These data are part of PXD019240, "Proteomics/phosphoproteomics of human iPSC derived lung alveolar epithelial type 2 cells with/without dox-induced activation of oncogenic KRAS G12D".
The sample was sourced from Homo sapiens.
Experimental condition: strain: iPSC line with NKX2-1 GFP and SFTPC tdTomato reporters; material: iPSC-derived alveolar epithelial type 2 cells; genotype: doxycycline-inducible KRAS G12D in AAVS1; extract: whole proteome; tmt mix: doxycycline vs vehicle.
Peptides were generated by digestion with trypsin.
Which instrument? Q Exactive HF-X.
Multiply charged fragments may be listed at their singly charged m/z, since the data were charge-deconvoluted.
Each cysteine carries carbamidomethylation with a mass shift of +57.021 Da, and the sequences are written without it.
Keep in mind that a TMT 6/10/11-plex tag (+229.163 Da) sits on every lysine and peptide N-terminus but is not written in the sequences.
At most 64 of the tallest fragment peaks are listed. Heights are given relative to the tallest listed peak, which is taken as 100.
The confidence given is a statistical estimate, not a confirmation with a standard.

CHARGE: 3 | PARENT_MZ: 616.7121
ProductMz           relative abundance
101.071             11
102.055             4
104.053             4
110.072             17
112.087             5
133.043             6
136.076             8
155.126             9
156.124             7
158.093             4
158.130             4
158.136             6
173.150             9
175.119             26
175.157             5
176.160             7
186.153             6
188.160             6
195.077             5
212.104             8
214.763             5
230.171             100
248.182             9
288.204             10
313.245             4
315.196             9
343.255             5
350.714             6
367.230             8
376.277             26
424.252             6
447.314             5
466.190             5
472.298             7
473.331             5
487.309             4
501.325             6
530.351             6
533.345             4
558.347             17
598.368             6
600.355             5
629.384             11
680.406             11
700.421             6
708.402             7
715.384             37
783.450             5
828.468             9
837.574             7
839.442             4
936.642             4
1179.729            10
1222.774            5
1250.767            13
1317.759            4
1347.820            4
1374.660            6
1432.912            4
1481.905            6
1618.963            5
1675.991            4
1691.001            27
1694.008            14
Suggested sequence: HLKVENAPIVNR
Certainty: high
Calculated monoisotopic mass: 1847.1147 Da
Error: -0.1 ppm
Share of listed intensity explained: 37%
Bonds covered: 8 of 11
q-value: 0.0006
Protein match: F-box only protein 38 (FBXO38, Q6PIJ6)
Residues: 961-972
Species: Homo sapiens
Interpreted peaks:
175.119: y1
598.368: y5
783.450: y7
1481.905: y11
367.230: b1
837.574: b3
936.642: b4
533.345: b5 2+
1179.729: b6
1250.767: b7
1347.820: b8
158.093: y1-NH3
1222.774: a7
102.055: imm(E)
110.072: imm(H)
112.087: imm(R-NH3)
230.171: tag ion